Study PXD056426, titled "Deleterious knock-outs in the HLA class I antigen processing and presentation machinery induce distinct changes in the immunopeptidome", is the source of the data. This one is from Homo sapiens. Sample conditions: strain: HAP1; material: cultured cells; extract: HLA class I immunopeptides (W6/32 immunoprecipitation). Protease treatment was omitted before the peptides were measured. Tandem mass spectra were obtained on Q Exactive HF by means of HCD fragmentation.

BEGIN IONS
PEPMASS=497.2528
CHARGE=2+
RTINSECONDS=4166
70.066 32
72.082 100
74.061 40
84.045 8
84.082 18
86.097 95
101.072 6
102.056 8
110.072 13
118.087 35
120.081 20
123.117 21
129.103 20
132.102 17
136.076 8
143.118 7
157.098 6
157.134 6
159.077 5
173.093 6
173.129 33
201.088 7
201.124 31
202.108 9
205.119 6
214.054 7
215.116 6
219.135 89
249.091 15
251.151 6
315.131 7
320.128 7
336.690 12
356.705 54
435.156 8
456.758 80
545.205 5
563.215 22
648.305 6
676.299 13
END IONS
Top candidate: TM(+15.99)ADQIVTV
Confidence: firm, 98%
Competing matches: none
Modifications: oxidation on M2
Precursor error: +6.2 ppm
Share of listed intensity explained: 54%
Cleavages seen: 7 of 8
Source protein: Syntaxin-binding protein 3 (STXBP3, O00186)
Protein's organism: Homo sapiens
Explained peaks:
72.082	imm. V
74.061	a1
84.045	imm. Q-NH3
86.097	imm. L/I
101.072	imm. Q
118.087	y1
201.124	y2-H2O
219.135	y2
249.091	b2
315.131	int(ADQ)
320.128	b3
435.156	b4
545.205	b5-H2O
563.215	b5
648.305	a6
676.299	b6